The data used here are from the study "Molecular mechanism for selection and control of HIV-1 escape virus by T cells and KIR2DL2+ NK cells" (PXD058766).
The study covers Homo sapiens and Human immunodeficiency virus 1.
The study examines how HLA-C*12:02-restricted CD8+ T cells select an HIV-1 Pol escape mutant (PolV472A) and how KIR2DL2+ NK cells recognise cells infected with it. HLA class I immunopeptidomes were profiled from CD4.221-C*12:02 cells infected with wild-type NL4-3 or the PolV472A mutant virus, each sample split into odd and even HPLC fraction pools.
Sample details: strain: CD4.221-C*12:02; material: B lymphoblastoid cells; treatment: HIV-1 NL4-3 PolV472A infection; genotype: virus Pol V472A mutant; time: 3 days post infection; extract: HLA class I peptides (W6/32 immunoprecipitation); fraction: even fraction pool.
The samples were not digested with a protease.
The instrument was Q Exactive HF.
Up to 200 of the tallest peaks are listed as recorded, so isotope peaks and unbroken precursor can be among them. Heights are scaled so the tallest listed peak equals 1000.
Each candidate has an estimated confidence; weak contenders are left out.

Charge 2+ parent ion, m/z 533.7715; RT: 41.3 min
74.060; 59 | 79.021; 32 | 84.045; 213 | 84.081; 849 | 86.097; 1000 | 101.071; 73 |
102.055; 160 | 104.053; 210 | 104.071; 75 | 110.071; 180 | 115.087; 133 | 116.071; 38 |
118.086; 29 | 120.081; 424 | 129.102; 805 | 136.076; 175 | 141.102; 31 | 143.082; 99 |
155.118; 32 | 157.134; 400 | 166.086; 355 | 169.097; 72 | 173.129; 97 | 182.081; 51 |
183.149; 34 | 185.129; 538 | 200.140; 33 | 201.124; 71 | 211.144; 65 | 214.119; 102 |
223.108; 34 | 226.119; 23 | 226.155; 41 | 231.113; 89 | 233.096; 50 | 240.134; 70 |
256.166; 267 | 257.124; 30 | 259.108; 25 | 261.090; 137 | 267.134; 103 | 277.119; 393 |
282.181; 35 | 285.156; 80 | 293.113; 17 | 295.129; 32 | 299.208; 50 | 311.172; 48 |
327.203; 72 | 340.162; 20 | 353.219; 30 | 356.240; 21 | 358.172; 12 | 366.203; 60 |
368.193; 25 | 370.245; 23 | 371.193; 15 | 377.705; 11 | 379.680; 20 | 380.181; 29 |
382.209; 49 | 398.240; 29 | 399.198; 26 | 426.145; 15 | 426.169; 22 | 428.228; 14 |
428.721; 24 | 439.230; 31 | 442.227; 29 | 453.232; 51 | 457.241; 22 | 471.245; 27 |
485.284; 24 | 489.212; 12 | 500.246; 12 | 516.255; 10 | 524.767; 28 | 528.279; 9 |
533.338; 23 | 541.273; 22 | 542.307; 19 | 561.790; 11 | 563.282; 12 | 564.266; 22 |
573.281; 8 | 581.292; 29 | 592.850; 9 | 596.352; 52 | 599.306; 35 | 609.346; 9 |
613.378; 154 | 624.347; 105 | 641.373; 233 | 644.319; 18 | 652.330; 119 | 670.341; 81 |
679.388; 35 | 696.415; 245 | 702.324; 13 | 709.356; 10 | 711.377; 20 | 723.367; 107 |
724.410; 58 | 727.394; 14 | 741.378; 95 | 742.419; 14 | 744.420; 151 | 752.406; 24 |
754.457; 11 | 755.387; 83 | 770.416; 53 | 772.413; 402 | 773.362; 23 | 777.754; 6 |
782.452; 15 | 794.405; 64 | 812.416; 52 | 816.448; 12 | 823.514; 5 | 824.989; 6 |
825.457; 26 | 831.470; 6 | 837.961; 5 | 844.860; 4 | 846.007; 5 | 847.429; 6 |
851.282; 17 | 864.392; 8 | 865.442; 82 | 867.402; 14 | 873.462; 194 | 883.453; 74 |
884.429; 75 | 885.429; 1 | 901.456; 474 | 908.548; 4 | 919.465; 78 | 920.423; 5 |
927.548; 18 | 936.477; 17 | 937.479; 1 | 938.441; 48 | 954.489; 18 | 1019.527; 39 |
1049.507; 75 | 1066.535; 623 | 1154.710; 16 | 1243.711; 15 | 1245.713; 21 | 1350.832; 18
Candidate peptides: {"KAREGVMEF": "99%"}
Elemental formula: C46H75N13O14S
Theoretical neutral mass: 1065.5277 Da
Share of listed intensity explained: 41%
Bonds covered: 8 of 8
Observed mass: 1065.528 Da
Order not shown by the fragments: none
Annotation:
| m/z | ion |
|---|---|
| 166.086 | y1 +F |
| 295.129 | y2 +E |
| 426.169 | y3 +M |
| 867.402 | y7 |
| 938.441 | y8 +A |
| 200.140 | b2 +KA |
| 356.240 | b3 +R |
| 485.284 | b4 +E |
| 542.307 | b5 +G |
| 641.373 | b6 +V |
| 772.413 | b7 +M |
| 901.456 | b8 +E |
| 277.119 | y2-H2O |
| 920.423 | y8-H2O |
| 624.347 | b6-NH3 |
| 755.387 | b7-NH3 |
| 377.705 | b7-H2O++ |
| 883.453 | b8-H2O |
| 884.429 | b8-NH3 |
| 442.227 | b8-H2O++ |
| 613.378 | a6 |
| 744.420 | a7 |
| 873.462 | a8 |
| 524.767 | p-H2O++ |
| 1066.535 | p |
| 84.045 | E-H2O immonium |
| 84.081 | K-NH3 immonium |
| 102.055 | E immonium |
| 104.053 | M immonium |
| 120.081 | F immonium |
| 885.429 | b8-NH3 iso1 |